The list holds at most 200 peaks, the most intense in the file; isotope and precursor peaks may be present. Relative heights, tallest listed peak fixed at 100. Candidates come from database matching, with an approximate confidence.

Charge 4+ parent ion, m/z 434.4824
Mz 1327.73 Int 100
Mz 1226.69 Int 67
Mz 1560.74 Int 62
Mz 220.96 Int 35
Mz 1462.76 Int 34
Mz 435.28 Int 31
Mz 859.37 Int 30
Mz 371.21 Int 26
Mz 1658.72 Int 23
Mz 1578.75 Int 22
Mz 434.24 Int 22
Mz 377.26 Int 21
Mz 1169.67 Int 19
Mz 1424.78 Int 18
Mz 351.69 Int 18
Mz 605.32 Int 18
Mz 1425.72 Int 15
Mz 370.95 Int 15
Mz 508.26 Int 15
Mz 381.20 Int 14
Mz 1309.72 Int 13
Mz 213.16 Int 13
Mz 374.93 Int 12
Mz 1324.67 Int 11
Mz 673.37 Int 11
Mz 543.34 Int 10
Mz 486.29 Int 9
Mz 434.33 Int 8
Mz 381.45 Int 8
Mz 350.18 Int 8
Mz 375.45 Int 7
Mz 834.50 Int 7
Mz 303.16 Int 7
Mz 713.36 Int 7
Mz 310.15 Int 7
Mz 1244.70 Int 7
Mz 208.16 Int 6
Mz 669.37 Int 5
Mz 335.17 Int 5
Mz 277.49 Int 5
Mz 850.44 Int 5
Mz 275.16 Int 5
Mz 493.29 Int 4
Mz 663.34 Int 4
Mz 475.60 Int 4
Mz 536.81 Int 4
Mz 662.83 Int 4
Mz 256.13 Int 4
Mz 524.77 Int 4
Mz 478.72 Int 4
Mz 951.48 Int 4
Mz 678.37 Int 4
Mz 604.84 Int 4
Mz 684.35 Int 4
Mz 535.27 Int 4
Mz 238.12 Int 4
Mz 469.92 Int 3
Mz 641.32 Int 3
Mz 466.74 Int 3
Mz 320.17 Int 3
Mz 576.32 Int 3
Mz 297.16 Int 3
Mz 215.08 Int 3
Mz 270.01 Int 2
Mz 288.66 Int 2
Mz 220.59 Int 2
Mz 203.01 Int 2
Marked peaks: 377.26 = y3 +PVR(+6) | 641.32 = y5 +PS(ph) | 466.74 = y7++ +R(+6)E | 535.27 = y8++ +H | 1324.67 = y11 +GPT | 662.83 = y11++ | 1425.72 = y12 +T | 713.36 = y12++ | 508.26 = y13+++ +P | 381.45 = y13++++ | 213.16 = b2 +LV | 543.34 = y5-H3PO4 | 834.50 = y7-H3PO4 | 486.29 = y8-H3PO4++ | 536.81 = y9-H3PO4++ | 1169.67 = y10-H3PO4 | 1226.69 = y11-H3PO4 | 1327.73 = y12-H3PO4 | 1424.78 = y13-H3PO4 | 238.12 = internal PTG-H2O | 256.13 = internal PTG
Best candidate: LVPTGPTHR(+6)EPS(ph)PVR(+6), 99%
Modifications: a heavy SILAC label on R9, phosphorylation on S12 and a heavy SILAC label on R15
Monoisotopic mass: 1733.9017 Da
Error: -0.7 ppm
Bond coverage: 7 of 14
From protein: Palmitoyltransferase ZDHHC5 (ZDHHC5, Q9C0B5)
Location: 518-532
Measured neutral mass: 1733.900 Da
Order not fixed by the main ion series: L1-V2, G5-T7, R9-E10, P11-S12, P13-R15

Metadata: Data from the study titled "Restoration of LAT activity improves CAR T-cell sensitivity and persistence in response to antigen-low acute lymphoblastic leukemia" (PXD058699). The sample was sourced from Homo sapiens. Proteins were subjected to digestion with trypsin. Measured on Q Exactive HF-X. Multiply charged fragments may be listed at their singly charged m/z, since the data were charge-deconvoluted.